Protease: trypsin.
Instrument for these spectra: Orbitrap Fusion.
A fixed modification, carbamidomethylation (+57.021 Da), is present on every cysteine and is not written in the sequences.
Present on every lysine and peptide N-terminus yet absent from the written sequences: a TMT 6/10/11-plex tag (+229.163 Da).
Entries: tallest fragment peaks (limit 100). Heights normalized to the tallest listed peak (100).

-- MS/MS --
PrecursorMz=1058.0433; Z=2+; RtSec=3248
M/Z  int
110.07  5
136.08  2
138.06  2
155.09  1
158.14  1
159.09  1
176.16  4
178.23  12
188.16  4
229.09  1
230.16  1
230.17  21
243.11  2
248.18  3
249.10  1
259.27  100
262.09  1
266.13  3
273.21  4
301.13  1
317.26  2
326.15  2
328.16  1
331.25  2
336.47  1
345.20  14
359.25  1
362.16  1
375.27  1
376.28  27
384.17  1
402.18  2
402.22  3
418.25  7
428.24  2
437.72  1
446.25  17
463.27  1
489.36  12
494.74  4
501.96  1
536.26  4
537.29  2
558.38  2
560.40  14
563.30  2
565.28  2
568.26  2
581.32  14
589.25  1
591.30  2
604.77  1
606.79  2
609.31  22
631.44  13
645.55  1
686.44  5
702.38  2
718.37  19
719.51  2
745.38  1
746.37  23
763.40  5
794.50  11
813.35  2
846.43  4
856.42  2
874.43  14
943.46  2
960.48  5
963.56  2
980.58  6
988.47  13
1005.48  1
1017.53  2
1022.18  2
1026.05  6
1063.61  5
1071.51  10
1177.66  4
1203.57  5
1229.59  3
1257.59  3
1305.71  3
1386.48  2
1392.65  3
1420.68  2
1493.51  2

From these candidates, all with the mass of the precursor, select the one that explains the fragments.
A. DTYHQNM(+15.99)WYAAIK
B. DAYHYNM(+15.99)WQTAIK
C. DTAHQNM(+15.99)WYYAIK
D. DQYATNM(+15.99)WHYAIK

Candidate A. Matched b and y ion counts: 14 for A, 4 for B, 5 for C and 4 for D.

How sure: very strong
Peak assignments: 110.07 imm H | 136.08 imm Y | 159.09 imm W | 230.17 whole tag | 243.11 int(QN) | 262.09 int(NM(+15.99)) | 266.13 int(HQ) | 301.13 int(YH) | 345.20 b_1 | 359.25 y_1-NH3 | 376.28 y_1 | 384.17 int(TYH-H2O) | 402.18 int(TYH) | 418.25 a_2 | 428.24 b_2-H2O | 446.25 b_2 | 489.36 y_2 | 494.74 b_6++ | 560.40 y_3 | 568.26 b_7++ | 581.32 a_3 | 591.30 b_3-H2O | 609.31 b_3 | 631.44 y_4 | 718.37 a_4 | 745.38 y_10-NH3++ | 746.37 b_4 | 794.50 y_5 | 846.43 a_5 | 856.42 b_5-H2O | 874.43 b_5 | 960.48 a_6 | 963.56 y_6-NH3 | 980.58 y_6 | 988.47 b_6 | 1026.05 precursor-CH4SO++ | 1063.61 y_7-CH4SO | 1071.51 b_7-CH4SO | 1177.66 y_8-CH4SO | 1257.59 b_8-CH4SO | 1305.71 y_9-CH4SO